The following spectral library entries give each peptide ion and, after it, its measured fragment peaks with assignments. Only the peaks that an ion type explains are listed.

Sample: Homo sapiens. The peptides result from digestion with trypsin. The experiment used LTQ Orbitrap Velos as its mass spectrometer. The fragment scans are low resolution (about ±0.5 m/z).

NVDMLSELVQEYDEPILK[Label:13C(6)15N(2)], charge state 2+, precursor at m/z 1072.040
478.36,49.0 [y4]
607.38,16.1 [y5]
722.51,31.1 [y6]
771.41,15.3 [b7-H2O]
885.49,62.6 [y7]
886.49,23.0 [y7 isotope]
902.45,32.1 [b8]
903.48,18.5 [b8 isotope]
1001.57,55.3 [b9]
1014.55,56.6 [y8]
1124.60,20.3 [y9-H2O]
1129.71,27.1 [b10]
1142.61,100.0 [y9]
1143.61,50.5 [y9 isotope]
1241.65,80.3 [y10]
1242.66,36.3 [y10 isotope]
1258.68,33.9 [b11]
1259.61,21.6 [b11 isotope]
1354.68,42.3 [y11]
1355.78,33.3 [y11 isotope]
1404.62,16.2 [b12-NH3]
1421.72,23.1 [b12]
1422.75,17.1 [b12 isotope]
1483.87,16.2 [y12]
1484.96,17.7 [y12 isotope]
1536.69,16.5 [b13]
1537.72,17.2 [b13 isotope]
1570.88,31.3 [y13]
1571.79,22.0 [y13 isotope]
1665.70,72.2 [b14]
1666.69,62.6 [b14 isotope]
1988.99,22.9 [b17]
1990.00,29.3 [b17 isotope]
Est. probability: 99%

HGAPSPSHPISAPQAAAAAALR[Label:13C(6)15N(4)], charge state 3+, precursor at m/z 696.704
248.09,9.4 [b3-H2O]
266.09,10.4 [b3]
386.29,12.5 [b8++]
423.24,11.4 [y4-NH3]
475.41,22.7 [y10++]
491.43,26.7 [b10++]
561.44,49.4 [b12-H2O++]
570.43,20.5 [b12++]
582.38,14.3 [y6]
659.56,45.6 [y14++]
771.17,42.0 [b8 or y16++]
789.54,13.8 [b17++]
820.26,12.9 [y17++]
860.70,16.1 [b19++]
912.15,100.0 [y19++]
947.72,33.8 [y20++]
949.52,58.3 [y10]
950.52,32.8 [y10 isotope]
976.19,38.0 [y21++]
1020.51,9.4 [y11]
1107.57,25.1 [y12]
1108.56,13.0 [y12 isotope]
1139.52,10.6 [b12]
1317.68,12.0 [y14]
1318.69,8.5 [y14 isotope]
Est. probability: 99%

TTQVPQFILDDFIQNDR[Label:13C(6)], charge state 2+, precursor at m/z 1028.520
430.16,11.1 [b4]
538.26,8.8 [y4]
798.27,17.4 [y6]
802.38,6.5 [b7]
813.75,49.0 [y13++]
863.41,12.3 [y14++]
913.38,18.9 [y7]
915.50,18.9 [b8]
927.40,11.3 [y15++]
1000.50,28.8 [a9]
1010.52,52.4 [b9-H2O]
1141.49,37.2 [y9]
1254.58,18.2 [y10]
1401.60,16.0 [y11]
1626.60,100.0 [y13]
1627.63,23.8 [y13 isotope]
Est. probability: 90%

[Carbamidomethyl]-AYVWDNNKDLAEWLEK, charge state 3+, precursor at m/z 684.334
264.13,11.6 [a2]
292.10,7.2 [b2]
391.19,5.6 [b3]
575.31,3.3 [y4]
582.40,5.9 [b9++]
674.65,7.7 [b11++]
738.02,10.9 [y12++]
775.43,8.5 [y6]
776.57,4.5 [y6 isotope]
831.09,57.0 [y13++]
880.63,100.0 [y14++]
961.83,4.6 [y15++]
1003.51,2.3 [y8]
1163.51,1.7 [b9]
1164.49,1.0 [b9 isotope]
Est. probability: 85%